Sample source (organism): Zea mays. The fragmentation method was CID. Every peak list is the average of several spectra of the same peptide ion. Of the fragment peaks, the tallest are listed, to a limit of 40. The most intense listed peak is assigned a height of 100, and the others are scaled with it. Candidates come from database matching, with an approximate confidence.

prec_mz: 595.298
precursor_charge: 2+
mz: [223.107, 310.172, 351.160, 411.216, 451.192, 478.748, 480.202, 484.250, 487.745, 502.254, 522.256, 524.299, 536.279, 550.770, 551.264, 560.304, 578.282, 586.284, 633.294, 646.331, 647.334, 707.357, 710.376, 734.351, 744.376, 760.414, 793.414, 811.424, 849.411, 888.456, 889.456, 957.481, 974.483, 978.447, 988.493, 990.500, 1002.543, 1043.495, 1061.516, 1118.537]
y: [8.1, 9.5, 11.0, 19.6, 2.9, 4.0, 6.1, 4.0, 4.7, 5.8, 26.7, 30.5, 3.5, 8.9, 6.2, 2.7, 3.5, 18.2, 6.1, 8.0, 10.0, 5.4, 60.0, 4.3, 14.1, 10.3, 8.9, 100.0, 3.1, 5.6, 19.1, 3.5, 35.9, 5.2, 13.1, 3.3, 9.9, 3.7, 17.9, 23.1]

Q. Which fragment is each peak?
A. 310.172 (y2), 411.216 (y3), 451.192 (internal YTW), 480.202 (b5), 487.745 (y7++), 502.254 (internal TWLT), 522.256 (y8-H2O++), 524.299 (y4), 550.770 (y9-H2O++), 551.264 (y9-H2O++ iso1), 586.284 (parent-H2O++), 710.376 (y5), 793.414 (y6-H2O), 811.424 (y6), 974.483 (y7), 1061.516 (y8), 1118.537 (y9)

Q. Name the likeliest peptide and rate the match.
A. AGSYTWLTYK
Assignment confidence: secure, 99%
Alternatives: nothing close